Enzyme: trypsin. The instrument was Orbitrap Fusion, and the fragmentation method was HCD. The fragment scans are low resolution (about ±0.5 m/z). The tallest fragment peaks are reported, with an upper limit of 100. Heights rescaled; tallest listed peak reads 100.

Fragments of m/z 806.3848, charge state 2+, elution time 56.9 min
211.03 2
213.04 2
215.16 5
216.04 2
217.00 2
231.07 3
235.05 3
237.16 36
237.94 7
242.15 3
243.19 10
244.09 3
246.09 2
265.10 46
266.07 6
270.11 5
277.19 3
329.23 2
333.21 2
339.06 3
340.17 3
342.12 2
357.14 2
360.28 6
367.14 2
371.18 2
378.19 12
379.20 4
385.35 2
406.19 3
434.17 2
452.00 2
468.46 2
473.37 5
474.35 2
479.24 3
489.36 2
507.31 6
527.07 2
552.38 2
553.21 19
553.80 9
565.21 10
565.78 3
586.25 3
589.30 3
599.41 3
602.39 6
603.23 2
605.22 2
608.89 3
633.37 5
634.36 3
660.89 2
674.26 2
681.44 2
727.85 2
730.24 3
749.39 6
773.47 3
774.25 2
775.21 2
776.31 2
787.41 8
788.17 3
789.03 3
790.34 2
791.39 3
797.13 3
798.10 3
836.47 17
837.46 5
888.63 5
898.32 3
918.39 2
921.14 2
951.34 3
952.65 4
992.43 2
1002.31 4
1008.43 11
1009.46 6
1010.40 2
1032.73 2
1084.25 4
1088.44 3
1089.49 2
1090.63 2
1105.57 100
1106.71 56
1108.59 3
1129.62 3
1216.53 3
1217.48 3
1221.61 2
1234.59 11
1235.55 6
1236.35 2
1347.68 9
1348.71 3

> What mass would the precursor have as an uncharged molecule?
Evaluating 2 × (m/z − 1.00728) gives 1610.755 Da.

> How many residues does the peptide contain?
14 residues long.

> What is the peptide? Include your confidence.
- TYLEPGDSFELNAR (near certain, 99%)

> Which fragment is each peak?
237.16 a(2), 246.09 y(2), 265.10 b(2), 378.19 b(3), 379.20 b(3) isotope, 473.37 y(4), 479.24 a(4), 507.31 b(4), 553.21 y(10)^2+, 586.25 b(5)-18, 602.39 y(5), 603.23 y(5) isotope, 633.37 a(6), 749.39 y(6), 836.47 y(7), 837.46 y(7) isotope, 992.43 b(9)-18, 1008.43 y(9), 1009.46 y(9) isotope, 1105.57 y(10), 1106.71 y(10) isotope, 1234.59 y(11), 1235.55 y(11) isotope, 1347.68 y(12)

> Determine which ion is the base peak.
Ion y(10) is the peak at m/z 1105.57: the last 10 residues (PGDSFELNAR), charge 1+.

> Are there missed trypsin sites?
None were missed.

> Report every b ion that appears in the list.
b2, b3 and b4.

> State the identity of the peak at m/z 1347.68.
The peak at m/z 1347.68 is assigned to y(12), which represents the last 12 residues (LEPGDSFELNAR), charge 1+.